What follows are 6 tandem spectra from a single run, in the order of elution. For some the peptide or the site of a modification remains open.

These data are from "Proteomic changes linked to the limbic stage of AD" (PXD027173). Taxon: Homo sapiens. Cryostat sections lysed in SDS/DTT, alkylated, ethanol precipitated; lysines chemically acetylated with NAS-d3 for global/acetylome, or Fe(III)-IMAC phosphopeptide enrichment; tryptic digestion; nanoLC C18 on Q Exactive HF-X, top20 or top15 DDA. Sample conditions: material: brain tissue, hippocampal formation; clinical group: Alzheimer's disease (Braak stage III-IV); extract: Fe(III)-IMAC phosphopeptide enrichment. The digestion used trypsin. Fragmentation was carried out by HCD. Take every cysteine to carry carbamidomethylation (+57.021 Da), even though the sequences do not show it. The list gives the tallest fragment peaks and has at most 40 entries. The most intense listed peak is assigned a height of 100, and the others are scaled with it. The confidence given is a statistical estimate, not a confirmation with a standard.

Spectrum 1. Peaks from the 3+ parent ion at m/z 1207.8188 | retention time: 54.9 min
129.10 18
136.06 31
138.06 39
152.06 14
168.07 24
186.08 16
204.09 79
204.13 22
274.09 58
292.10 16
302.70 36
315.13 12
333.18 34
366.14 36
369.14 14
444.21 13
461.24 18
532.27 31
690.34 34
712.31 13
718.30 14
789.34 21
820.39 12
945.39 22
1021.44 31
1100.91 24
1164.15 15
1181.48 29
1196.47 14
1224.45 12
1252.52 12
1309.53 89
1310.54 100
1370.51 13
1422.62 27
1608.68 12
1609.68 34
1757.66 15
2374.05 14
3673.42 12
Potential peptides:
#1 KEGGGDSSASS(+79.97)PTEEEQEQGEIGACSDEGTAQEGK - leaning
#2 KEGGGDSSAS(+79.97)SPTEEEQEQGEIGACSDEGTAQEGK - doubtful
Positional isomers that this scan does not fully resolve.
Observed mass: 3620.435 Da
Annotation for the first candidate:
129.10 18 y1-H2O
136.06 31 none
138.06 39 none
152.06 14 none
168.07 24 none
186.08 16 none
204.09 79 none
204.13 22 y2
274.09 58 none
292.10 16 none
302.70 36 none
315.13 12 int EQG
333.18 34 y3
366.14 36 none
369.14 14 none
444.21 13 y4-NH3
461.24 18 y4
532.27 31 y5
690.34 34 y7
712.31 13 none
718.30 14 b8
789.34 21 b9
820.39 12 none
945.39 22 b11-H3PO4
1021.44 31 y10
1100.91 24 none
1164.15 15 none
1181.48 29 y11
1196.47 14 none
1224.45 12 b13-NH3
1252.52 12 y12
1309.53 89 y13
1310.54 100 y13+i
1370.51 13 b14
1422.62 27 y14
1608.68 12 y16
1609.68 34 none
1757.66 15 none
2374.05 14 none
3673.42 12 none

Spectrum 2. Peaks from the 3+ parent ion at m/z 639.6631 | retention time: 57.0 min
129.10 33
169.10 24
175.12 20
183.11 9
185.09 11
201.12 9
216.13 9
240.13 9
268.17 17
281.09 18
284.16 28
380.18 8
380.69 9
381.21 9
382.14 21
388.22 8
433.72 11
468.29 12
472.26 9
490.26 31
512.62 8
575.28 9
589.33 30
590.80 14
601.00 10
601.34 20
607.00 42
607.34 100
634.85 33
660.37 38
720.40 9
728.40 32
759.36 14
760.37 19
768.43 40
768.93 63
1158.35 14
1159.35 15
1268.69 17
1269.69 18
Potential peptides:
#1 S(+79.97)LTPAVPVESKPDKPSGK - tentative
#2 SLT(+79.97)PAVPVESKPDKPSGK - doubtful
Positional isomers that this scan does not fully resolve.
Observed mass: 1915.967 Da
Annotation for the first candidate:
129.10 33 y1-H2O
169.10 24 none
175.12 20 none
183.11 9 b2-H3PO4
185.09 11 none
201.12 9 none
216.13 9 none
240.13 9 none
268.17 17 int PAV
281.09 18 b2
284.16 28 b3-H3PO4
380.18 8 none
380.69 9 none
381.21 9 b4-H3PO4
382.14 21 b3
388.22 8 y4
433.72 11 none
468.29 12 none
472.26 9 y9^2
490.26 31 none
512.62 8 y15^3
575.28 9 none
589.33 30 none
590.80 14 none
601.00 10 none
601.34 20 none
607.00 42 p-H3PO4^3
607.34 100 none
634.85 33 y12^2
660.37 38 none
720.40 9 none
728.40 32 y7
759.36 14 none
760.37 19 none
768.43 40 y15^2
768.93 63 y15^2+i
1158.35 14 none
1159.35 15 none
1268.69 17 y12
1269.69 18 y12+i

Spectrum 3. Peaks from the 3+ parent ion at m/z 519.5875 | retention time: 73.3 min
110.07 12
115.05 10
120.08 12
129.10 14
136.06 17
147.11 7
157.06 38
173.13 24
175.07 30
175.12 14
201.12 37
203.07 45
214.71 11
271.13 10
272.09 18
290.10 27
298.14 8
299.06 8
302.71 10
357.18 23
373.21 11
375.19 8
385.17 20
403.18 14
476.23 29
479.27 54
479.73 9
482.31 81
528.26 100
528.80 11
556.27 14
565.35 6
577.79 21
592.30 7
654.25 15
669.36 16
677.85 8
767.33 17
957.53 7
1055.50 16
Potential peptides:
#1 SDSLVPGTHT(+79.97)PPIR - fairly confident
#2 SDSLVPGT(+79.97)HTPPIR - doubtful
Positional isomers that this scan does not fully resolve.
Explained intensity: 67%
Observed mass: 1555.741 Da
Annotation for the first candidate:
110.07 12 imm H
115.05 10 none
120.08 12 none
129.10 14 none
136.06 17 none
147.11 7 none
157.06 38 none
173.13 24 int SL-CO
175.07 30 a2
175.12 14 y1
201.12 37 int SL
203.07 45 b2
214.71 11 none
271.13 10 none
272.09 18 b3-H2O
290.10 27 b3
298.14 8 none
299.06 8 none
302.71 10 none
357.18 23 none
373.21 11 none
375.19 8 a4
385.17 20 b4-H2O
403.18 14 b4
476.23 29 none
479.27 54 y9-H3PO4^2
479.73 9 y8^2
482.31 81 y4
528.26 100 y9^2
528.80 11 y10-H3PO4^2
556.27 14 none
565.35 6 y5-H3PO4
577.79 21 y10^2
592.30 7 none
654.25 15 none
669.36 16 none
677.85 8 y12^2
767.33 17 none
957.53 7 y9-H3PO4
1055.50 16 y9

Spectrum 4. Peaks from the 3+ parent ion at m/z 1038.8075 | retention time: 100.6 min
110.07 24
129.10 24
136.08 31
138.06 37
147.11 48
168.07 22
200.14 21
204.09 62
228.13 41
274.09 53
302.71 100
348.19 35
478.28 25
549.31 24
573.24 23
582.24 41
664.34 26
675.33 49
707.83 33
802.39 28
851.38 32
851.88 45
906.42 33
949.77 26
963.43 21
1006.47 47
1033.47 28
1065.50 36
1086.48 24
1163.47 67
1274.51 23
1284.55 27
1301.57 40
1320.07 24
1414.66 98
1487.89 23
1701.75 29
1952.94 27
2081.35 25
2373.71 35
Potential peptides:
#1 NLLHADSNGYTNLPDVVQPSHS(+79.97)PTENSK - leaning
#2 NLLHADSNGYTNLPDVVQPS(+79.97)HSPTENSK - doubtful
Positional isomers that this scan does not fully resolve.
Observed mass: 3113.401 Da
Annotation for the first candidate:
110.07 24 imm H
129.10 24 y1-H2O
136.08 31 imm Y
138.06 37 none
147.11 48 y1
168.07 22 none
200.14 21 a2
204.09 62 none
228.13 41 b2
274.09 53 none
302.71 100 none
348.19 35 y3
478.28 25 b4
549.31 24 b5
573.24 23 y10-H2O^2
582.24 41 y10^2
664.34 26 b6
675.33 49 y6
707.83 33 none
802.39 28 y15-H3PO4^2
851.38 32 y15^2
851.88 45 y15^2+i
906.42 33 none
949.77 26 none
963.43 21 none
1006.47 47 y18-H2O^2
1033.47 28 none
1065.50 36 y10-H3PO4
1086.48 24 none
1163.47 67 y10
1274.51 23 y11-NH3
1284.55 27 none
1301.57 40 none
1320.07 24 none
1414.66 98 none
1487.89 23 none
1701.75 29 y15
1952.94 27 none
2081.35 25 none
2373.71 35 none

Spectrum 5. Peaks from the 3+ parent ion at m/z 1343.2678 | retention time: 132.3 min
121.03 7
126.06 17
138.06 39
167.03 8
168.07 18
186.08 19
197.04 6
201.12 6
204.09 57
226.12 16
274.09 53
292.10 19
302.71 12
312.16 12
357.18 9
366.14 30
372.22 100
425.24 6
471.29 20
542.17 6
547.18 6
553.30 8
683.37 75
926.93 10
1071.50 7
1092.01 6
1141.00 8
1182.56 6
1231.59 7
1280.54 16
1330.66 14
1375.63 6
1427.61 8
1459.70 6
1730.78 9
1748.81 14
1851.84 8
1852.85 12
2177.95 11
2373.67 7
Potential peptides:
#1 VEQPVPDHSELVEDSSPDSEPVDLFSDDS(+79.97)IPDVPQK - leaning
#2 VEQPVPDHSELVEDSSPDSEPVDLFS(+79.97)DDSIPDVPQK - doubtful
Positional isomers that this scan does not fully resolve.
Observed mass: 4026.782 Da
Annotation for the first candidate:
121.03 7 none
126.06 17 none
138.06 39 none
167.03 8 none
168.07 18 none
186.08 19 none
197.04 6 none
201.12 6 a2
204.09 57 none
226.12 16 int QP
274.09 53 none
292.10 19 none
302.71 12 none
312.16 12 int VPD
357.18 9 b3
366.14 30 none
372.22 100 y3
425.24 6 int PVDL
471.29 20 y4
542.17 6 none
547.18 6 none
553.30 8 b5
683.37 75 y6
926.93 10 none
1071.50 7 none
1092.01 6 none
1141.00 8 none
1182.56 6 y11-H3PO4
1231.59 7 b11
1280.54 16 y11
1330.66 14 b12
1375.63 6 none
1427.61 8 y12
1459.70 6 b13
1730.78 9 b16-H2O
1748.81 14 b16
1851.84 8 y16
1852.85 12 y16+i
2177.95 11 none
2373.67 7 none

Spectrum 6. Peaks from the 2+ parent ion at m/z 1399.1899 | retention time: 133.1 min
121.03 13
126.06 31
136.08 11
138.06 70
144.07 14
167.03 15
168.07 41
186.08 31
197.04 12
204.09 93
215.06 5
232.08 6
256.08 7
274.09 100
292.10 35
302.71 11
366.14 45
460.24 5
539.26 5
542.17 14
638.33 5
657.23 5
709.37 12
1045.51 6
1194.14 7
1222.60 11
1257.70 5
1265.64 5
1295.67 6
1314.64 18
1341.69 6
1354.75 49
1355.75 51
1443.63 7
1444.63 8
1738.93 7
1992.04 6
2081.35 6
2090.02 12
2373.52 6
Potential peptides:
#1 VAPSPWAPSS(+79.97)PTGQPPPGAQSSVVIFR - doubtful
#2 VAPSPWAPS(+79.97)SPTGQPPPGAQSSVVIFR - doubtful
#3 VAPSPWAPSSPT(+79.97)GQPPPGAQSSVVIFR - doubtful
Positional isomers that this scan does not fully resolve.
Observed mass: 2796.365 Da
Annotation for the first candidate:
121.03 13 none
126.06 31 none
136.08 11 none
138.06 70 none
144.07 14 none
167.03 15 none
168.07 41 none
186.08 31 none
197.04 12 none
204.09 93 none
215.06 5 none
232.08 6 none
256.08 7 none
274.09 100 none
292.10 35 none
302.71 11 none
366.14 45 none
460.24 5 none
539.26 5 none
542.17 14 none
638.33 5 b6
657.23 5 none
709.37 12 b7
1045.51 6 none
1194.14 7 none
1222.60 11 none
1257.70 5 y12
1265.64 5 none
1295.67 6 none
1314.64 18 none
1341.69 6 none
1354.75 49 y13
1355.75 51 y13+i
1443.63 7 b14
1444.63 8 b14+i
1738.93 7 none
1992.04 6 none
2081.35 6 none
2090.02 12 none
2373.52 6 none